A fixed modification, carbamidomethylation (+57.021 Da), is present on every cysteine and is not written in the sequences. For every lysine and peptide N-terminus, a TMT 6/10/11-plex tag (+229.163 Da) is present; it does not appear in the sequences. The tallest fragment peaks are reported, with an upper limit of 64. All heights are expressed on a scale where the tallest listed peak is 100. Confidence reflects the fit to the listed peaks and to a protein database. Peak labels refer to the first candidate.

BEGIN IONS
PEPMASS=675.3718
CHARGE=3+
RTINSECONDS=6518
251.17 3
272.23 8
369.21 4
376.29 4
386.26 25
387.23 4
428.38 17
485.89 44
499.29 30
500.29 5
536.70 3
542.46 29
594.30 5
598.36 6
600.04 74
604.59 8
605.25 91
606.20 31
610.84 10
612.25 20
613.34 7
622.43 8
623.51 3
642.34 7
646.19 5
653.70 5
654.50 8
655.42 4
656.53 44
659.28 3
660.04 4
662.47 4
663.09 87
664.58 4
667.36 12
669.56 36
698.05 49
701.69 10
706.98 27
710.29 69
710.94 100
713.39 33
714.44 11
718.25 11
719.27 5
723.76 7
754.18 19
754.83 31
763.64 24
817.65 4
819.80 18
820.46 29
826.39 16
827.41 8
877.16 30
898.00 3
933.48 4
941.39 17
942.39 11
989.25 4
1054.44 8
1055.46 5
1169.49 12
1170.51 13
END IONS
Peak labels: y_2 +PR (272.23), y_3 +N (386.26), y_4 +L (499.29), y_5 +L (612.25), y_6 +T (713.39), y_7 +L (826.39), y_8 +D (941.39), y_9 +L (1054.44), y_10 +D (1169.49), y_11++ +H (653.70), y_12++ +I (710.29), b_3 +YPD (605.25), b_4 +I (718.25), b_5++ +H (428.38), b_6++ +D (485.89), b_7++ +L (542.46), b_8++ +D (600.04), b_9++ +L (656.53), b_10++ +T (706.98), b_11++ +L (763.64), b_12++ +L (819.80), b_13++ +N (877.16), y_3-NH3 (369.21), y_5-H2O (594.30), b_10-H2O++ (698.05), precursor-H2O+++ (669.56), y_3 iso1 (387.23), y_4 iso1 (500.29), b_3 iso1 (606.20), y_5 iso1 (613.34), y_6 iso1 (714.44), b_4 iso1 (719.27), y_8 iso1 (942.39), y_9 iso1 (1055.46)
Best hit: YPDIHDLDLTLLNPR
Chance of being right: 99%
Formula: C89[13C]4H147N22[15N]O27; Monoisotopic mass: 2023.0941 Da; Precursor error: -0.3 ppm; Bonds covered: 11 of 14; Measured neutral mass: 2023.094 Da; Order not shown by the fragments: Y1-D3, P14-R15

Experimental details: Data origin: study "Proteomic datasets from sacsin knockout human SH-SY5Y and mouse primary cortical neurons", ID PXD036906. The biological material was derived from Mus musculus. The protein sample was treated with trypsin for digestion. The fragmentation method was CID. MS2 resolution: low (0.5 m/z tolerance).